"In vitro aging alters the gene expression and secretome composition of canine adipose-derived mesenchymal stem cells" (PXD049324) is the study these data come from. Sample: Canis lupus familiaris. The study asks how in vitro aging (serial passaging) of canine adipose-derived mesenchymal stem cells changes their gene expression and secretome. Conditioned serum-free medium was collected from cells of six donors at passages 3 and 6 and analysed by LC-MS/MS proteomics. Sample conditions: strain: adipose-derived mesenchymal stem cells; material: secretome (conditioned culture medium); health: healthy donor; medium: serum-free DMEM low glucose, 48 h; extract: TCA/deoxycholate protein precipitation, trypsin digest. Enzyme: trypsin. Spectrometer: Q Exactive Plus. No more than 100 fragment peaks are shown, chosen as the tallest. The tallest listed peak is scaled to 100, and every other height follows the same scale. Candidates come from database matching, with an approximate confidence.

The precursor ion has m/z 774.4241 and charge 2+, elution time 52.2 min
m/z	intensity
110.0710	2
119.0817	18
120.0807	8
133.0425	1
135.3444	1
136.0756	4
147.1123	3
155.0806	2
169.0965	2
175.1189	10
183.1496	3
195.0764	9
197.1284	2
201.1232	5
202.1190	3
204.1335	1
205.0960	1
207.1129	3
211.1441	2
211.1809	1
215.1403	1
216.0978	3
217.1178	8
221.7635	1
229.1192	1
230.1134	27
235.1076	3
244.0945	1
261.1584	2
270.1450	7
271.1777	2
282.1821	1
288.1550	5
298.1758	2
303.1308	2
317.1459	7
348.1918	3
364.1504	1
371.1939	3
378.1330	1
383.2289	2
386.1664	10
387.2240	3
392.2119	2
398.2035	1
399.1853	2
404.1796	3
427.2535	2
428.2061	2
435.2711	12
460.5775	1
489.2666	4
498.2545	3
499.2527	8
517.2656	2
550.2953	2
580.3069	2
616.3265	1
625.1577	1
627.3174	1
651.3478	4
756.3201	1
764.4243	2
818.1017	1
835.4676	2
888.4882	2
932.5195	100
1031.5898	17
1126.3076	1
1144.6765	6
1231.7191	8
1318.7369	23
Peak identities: 175.1189 [y(1)], 435.2711 [y(3)], 550.2953 [y(4)], 651.3478 [y(5)], 764.4243 [y(6)], 835.4676 [y(7)], 932.5195 [y(8)], 1031.5898 [y(9)], 1144.6765 [y(10)], 1231.7191 [y(11)], 1318.7369 [y(12)], 230.1134 [b(2)], 317.1459 [b(3)], 404.1796 [b(4)], 517.2656 [b(5)], 616.3265 [b(6)], 271.1777 [y(2)-NH3], 386.1664 [b(4)-H2O], 499.2527 [b(5)-H2O], 202.1190 [a(2)], 489.2666 [a(5)], 169.0965 [PA internal], 197.1284 [VP internal], 201.1232 [SL internal], 215.1403 [LT internal], 216.0978 [QS internal], 261.1584 [FI internal], 270.1450 [SSL-H2O internal], 282.1821 [PAL internal], 288.1550 [SSL internal], 303.1308 [QSS internal], 364.1504 [TDF internal], 383.2289 [PALT internal], 387.2240 [SSLV internal], 498.2545 [PALTD internal], 120.0807 [immonium F]
Putative peptide: TQSSLVPALTDFIR
Match probability: 0.99
Formula: C69H114N18O22
Calculated monoisotopic mass: 1546.8355 Da
Explained intensity: 75%
Protein match: Protein CutA (CUTA, A0A8C0N927)
Residues: 377-390
Organism: Canis lupus
Neutral mass: 1546.834 Da
Order not fixed by the main ion series: T1-Q2, F12-I13